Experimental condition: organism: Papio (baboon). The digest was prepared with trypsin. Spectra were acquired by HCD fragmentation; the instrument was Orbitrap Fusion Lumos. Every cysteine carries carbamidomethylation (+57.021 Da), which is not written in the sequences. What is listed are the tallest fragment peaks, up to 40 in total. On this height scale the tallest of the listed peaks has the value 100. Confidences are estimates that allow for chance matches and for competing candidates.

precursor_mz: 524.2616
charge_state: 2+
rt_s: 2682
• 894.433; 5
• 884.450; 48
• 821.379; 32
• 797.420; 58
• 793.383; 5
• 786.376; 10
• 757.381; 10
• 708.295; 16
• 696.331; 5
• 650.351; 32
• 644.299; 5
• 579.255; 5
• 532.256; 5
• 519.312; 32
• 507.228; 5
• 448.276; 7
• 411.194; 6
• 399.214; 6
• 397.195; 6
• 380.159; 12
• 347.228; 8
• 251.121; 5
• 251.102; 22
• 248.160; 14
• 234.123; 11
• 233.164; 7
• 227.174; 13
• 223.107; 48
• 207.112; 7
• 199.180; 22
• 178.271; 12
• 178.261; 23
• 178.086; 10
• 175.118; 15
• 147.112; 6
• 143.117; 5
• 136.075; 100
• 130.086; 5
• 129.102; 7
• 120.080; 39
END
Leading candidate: YSFMATVTK, probability 99%
Theoretical neutral mass: 1046.5107 Da; Bonds covered: 8 of 8; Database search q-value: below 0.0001; Source protein: Adenosylhomocysteinase like 1 (AHCYL1, A0A2I3M6A6); Neutral mass: 1046.509 Da; Order not fixed by the main ion series: none
Peak annotations:
147.112 y1 +K
248.160 y2 +T
347.228 y3 +V
448.276 y4 +T
519.312 y5 +A
650.351 y6 +M
797.420 y7 +F
399.214 y7^2
884.450 y8 +S
251.102 b2 +YS
129.102 y1-H2O
130.086 y1-NH3
380.159 b3-H2O
223.107 a2
120.080 imm. F
136.075 imm. Y